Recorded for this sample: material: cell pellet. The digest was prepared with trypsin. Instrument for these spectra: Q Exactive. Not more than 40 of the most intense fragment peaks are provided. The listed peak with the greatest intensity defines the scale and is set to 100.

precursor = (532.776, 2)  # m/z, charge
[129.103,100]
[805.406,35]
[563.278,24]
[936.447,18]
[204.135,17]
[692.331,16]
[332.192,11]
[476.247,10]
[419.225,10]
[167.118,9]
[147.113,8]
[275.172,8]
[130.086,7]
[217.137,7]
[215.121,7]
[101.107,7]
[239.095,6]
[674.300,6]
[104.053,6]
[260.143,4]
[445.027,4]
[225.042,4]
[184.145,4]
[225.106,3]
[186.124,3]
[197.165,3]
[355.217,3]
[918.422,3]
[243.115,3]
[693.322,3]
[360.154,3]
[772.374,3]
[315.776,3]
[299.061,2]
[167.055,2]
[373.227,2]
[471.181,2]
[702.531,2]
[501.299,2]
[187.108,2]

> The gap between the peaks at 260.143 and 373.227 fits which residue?
The spacing of 113.084 matches leucine or isoleucine (L/I), whose residue mass is 113.084.

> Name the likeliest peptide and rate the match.
1. KMIESGSGAGK - 0.99

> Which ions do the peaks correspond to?
a1 = 101.107, immonium M = 104.053, y1-H2O = 129.103, y1-NH3 = 130.086, y1 = 147.113, y2-H2O = 186.124, y2-NH3 = 187.108, y2 = 204.135, b2-NH3 = 243.115, b2 = 260.143, y3 = 275.172, y4 = 332.192, b3-H2O = 355.217, b3 = 373.227, y5 = 419.225, y6 = 476.247, y7 = 563.278, b8-H2O = 772.374, y9 = 805.406, y10 = 936.447

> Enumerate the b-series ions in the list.
b2 and b3.